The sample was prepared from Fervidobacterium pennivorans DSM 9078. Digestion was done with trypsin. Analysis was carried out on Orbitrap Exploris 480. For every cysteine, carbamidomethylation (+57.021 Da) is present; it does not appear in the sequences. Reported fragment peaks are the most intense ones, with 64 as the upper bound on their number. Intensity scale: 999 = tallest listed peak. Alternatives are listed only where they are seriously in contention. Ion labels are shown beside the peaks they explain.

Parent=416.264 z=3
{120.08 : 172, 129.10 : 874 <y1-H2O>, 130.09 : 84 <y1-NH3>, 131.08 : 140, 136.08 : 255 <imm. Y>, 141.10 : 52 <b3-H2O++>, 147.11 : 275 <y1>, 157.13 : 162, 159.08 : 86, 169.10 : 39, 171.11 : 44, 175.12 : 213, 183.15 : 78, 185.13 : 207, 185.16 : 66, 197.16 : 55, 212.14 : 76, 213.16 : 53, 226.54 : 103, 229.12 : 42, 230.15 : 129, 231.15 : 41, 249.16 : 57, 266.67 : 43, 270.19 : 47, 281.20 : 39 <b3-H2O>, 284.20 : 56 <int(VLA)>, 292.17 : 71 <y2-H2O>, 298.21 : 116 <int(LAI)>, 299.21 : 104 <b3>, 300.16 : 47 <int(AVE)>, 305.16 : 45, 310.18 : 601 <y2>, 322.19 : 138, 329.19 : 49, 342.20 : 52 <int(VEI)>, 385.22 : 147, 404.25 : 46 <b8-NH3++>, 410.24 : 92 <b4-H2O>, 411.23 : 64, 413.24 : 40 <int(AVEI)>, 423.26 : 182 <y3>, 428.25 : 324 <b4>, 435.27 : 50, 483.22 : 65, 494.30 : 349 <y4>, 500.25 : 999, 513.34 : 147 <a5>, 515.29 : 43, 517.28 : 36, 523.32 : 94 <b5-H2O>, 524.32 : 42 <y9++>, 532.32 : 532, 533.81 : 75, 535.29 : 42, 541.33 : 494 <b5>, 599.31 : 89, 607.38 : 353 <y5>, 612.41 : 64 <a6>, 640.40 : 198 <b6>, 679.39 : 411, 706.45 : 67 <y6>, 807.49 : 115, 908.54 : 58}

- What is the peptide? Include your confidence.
  KAVEIVLAIYK, high, 99%